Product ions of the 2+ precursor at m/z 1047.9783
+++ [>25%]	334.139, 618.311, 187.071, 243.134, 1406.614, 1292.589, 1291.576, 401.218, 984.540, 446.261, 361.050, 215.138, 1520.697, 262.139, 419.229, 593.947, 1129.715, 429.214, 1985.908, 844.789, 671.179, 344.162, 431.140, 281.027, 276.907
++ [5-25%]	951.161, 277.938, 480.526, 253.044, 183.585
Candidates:
1. EGFIEIDGEEMNLGDALDK, probability 0.90
PTMs: none
Molecular formula: C89H139N21O35S
Intensity explained: 55%
Cleavages seen: 7 of 18
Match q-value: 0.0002
Protein match: Isoleucine--tRNA ligase (ileS, Q8KFL5)
Measured neutral mass: 2093.942 Da
Order not fixed by the main ion series: E1-G2, I4-I6, G8-L13, G14-D15, A16-L17, D18-K19
Fragment assignments:
b2	187.071
int. IE-CO	215.138
int. IE	243.134
y2	262.139
b3	334.139
b4-H2O	429.214
int. DGEE	431.140
y4	446.261
y6	618.311
y12	1291.576
y12 isotope	1292.589
y13	1406.614

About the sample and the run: Taxon: Chlorobaculum tepidum TLS. Sample conditions: material: whole cell lysate; time: 20 hours post incubation. Digest: trypsin. Fragmentation was done with HCD.